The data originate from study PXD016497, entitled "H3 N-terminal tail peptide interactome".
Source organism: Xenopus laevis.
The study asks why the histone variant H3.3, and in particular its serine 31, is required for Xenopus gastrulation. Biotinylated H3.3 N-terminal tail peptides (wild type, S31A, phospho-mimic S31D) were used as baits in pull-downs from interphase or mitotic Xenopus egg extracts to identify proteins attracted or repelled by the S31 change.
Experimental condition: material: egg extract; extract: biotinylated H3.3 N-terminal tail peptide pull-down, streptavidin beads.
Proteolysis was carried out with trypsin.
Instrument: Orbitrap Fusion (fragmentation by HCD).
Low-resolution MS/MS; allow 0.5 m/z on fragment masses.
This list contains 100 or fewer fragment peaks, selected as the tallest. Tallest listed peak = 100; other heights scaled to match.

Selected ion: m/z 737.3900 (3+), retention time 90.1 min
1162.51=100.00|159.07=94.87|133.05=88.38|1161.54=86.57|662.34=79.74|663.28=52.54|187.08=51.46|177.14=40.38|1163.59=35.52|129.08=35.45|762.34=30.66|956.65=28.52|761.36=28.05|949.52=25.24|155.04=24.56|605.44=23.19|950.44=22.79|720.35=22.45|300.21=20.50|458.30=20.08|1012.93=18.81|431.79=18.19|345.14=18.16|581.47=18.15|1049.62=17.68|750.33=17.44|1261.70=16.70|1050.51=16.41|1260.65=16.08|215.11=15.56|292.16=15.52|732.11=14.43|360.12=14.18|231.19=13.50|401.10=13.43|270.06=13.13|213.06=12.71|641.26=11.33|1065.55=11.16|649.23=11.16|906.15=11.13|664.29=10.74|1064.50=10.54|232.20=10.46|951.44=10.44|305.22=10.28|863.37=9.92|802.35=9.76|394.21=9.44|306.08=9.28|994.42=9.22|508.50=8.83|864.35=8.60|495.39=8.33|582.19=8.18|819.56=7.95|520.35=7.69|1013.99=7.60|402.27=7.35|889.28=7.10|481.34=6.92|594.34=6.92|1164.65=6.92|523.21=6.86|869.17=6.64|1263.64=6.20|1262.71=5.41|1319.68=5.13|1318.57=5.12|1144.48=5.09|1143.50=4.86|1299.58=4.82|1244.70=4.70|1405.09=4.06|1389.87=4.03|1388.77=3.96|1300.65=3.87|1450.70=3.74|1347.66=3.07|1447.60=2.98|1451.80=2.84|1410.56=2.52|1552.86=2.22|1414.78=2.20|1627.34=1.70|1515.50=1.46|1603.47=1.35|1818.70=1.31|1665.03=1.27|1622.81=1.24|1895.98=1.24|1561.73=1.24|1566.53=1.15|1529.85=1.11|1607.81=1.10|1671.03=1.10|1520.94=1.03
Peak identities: y3 +IGR at 345.14; y4 +I at 458.30; y5 +F at 605.44; y6 +G at 662.34; y7 +V at 761.36; y9 +GM at 949.52; y10 +D at 1064.50; y11 +P at 1161.54; y11^2 at 581.47; y12 +V at 1260.65; y13 +K at 1388.77; y18^2 at 1012.93; b2 +SV at 187.08; b3 +L at 300.21; b4 +T at 401.10; b9 at 1049.62; b11 +PD at 1261.70; b12 +G at 1318.57; y2-NH3 at 215.11; y11-H2O at 1143.50; y11-NH3 at 1144.48; b6-H2O at 641.26; a2 at 159.07; b11 iso1 at 1262.71; b12 iso1 at 1319.68; y13 iso1 at 1389.87
Assignment: SVLTEEYKVPDGMVGFIIGR
Confidence: 0.99
Modifications: none
Chemical formula: C100H160N24O30S
Intensity explained: 41%
Cleavages seen: 14 of 19
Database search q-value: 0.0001
Neutral mass: 2209.148 Da
Residues the ladder does not order: S1-V2, E5-Y7, I18-R20